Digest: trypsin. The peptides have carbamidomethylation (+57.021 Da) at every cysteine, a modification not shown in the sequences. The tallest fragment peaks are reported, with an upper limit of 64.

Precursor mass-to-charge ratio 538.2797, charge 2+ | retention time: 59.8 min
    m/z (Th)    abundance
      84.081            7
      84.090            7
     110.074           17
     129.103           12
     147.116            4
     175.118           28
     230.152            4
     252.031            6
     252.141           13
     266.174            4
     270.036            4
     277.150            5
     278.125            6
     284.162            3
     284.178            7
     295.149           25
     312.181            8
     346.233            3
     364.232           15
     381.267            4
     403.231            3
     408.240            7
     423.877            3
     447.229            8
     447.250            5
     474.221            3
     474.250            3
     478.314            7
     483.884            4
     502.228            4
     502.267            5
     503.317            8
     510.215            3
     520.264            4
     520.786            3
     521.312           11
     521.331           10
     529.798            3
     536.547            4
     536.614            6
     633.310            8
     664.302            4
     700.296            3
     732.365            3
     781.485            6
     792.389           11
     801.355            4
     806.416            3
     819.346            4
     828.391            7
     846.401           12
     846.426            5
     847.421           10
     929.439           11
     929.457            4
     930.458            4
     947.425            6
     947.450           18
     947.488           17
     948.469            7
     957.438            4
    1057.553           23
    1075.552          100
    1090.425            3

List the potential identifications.
KTGGVGEYHK (prob. 99%)

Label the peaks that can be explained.
* 147.116 = y1
* 447.229 = y3
* 633.310 = y5
* 732.365 = y6
* 846.401 = y8
* 947.450 = y9
* 230.152 = b2
* 792.389 = b8
* 929.439 = b9
* 129.103 = y1-H2O
* 828.391 = y8-H2O
* 1075.552 = prec
* 84.081 = imm(K-NH3)
* 110.074 = imm(H)

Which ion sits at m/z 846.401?
Identity of m/z 846.401: y8 - the last 8 residues (GGVGEYHK), charge 1+.